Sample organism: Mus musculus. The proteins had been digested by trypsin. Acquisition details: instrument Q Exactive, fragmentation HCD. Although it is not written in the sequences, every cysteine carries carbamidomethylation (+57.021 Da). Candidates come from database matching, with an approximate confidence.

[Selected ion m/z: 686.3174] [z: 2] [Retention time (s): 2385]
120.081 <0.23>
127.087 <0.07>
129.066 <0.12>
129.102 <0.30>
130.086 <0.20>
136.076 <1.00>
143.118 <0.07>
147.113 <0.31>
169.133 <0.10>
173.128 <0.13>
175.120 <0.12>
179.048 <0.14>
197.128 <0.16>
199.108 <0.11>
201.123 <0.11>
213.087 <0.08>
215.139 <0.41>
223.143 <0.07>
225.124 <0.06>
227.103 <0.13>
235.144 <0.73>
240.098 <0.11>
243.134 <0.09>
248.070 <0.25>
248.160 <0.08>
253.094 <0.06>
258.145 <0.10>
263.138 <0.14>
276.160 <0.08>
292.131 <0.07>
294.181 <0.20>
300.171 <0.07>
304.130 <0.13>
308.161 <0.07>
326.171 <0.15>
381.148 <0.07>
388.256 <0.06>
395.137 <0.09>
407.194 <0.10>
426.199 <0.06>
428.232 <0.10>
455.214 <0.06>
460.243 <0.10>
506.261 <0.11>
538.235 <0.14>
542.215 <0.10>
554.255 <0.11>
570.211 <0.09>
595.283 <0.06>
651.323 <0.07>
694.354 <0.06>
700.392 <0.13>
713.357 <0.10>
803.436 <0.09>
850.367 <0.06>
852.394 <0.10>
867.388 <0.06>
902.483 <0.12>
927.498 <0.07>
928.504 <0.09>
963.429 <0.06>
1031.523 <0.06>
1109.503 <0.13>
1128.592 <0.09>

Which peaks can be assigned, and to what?
y(1)-H2O (129.102), y(1)-NH3 (130.086), imm(Y) (136.076), y(1) (147.113), a(2) (235.144), y(2)-H2O (258.145), b(2) (263.138), y(2) (276.160), y(3) (407.194), y(4) (538.235), y(5) (651.323), y(7) (852.394), y(8)-NH3 (963.429), y(9) (1109.503)

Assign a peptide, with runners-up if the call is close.
YVEQSNLMMEK 0.99

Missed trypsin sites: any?
Missed sites: 0.

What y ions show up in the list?
y1, y2, y3, y4, y5, y7 and y9.

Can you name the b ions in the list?
b2.

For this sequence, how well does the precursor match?
That is an error of -0.6 ppm, since the calculated m/z is 686.3178.